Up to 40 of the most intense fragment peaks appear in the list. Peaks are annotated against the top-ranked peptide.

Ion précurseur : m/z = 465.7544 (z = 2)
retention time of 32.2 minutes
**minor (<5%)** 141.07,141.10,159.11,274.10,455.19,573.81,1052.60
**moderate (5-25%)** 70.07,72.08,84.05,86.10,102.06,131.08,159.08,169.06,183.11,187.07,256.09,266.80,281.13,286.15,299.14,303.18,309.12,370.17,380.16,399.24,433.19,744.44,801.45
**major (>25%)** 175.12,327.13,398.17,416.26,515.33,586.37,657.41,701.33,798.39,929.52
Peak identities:
m/z 175.12: y1+ +R
m/z 303.18: y2+ +Q
m/z 416.26: y3+ +L
m/z 515.33: y4+ +V
m/z 586.37: y5+ +A
m/z 657.41: y6+ +A
m/z 744.44: y7+ +S
m/z 801.45: y8+ +G
m/z 187.07: b2+ +EG
m/z 274.10: b3+ +S
m/z 286.15: y2-NH3+
m/z 399.24: y3-NH3+
m/z 169.06: b2-H2O+
m/z 256.09: b3-H2O+
m/z 327.13: b4-H2O+
m/z 398.17: b5-H2O+
m/z 102.06: a1+
m/z 159.08: a2+
m/z 72.08: imm. V
m/z 84.05: imm. E-H2O
m/z 86.10: imm. L/I
Potential peptides:
1. EGSAAVLQR [very high]
Molecular formula: C38H67N13O14; Mass error: +1.3 ppm; Matched intensity: 69%; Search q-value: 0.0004; Protein: cAMP-dependent protein kinase type I-alpha regulatory subunit (PRKAR1A, P10644); Protein positions: 297-305; Residues whose order the peaks leave open: none

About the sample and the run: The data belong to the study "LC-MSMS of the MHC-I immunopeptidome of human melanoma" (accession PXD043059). The biological material was derived from Homo sapiens. Sample details: extract: MHC class I immunoprecipitated peptides. These are peptides measured without any protease digest. The experiment used orbitrap as its mass spectrometer.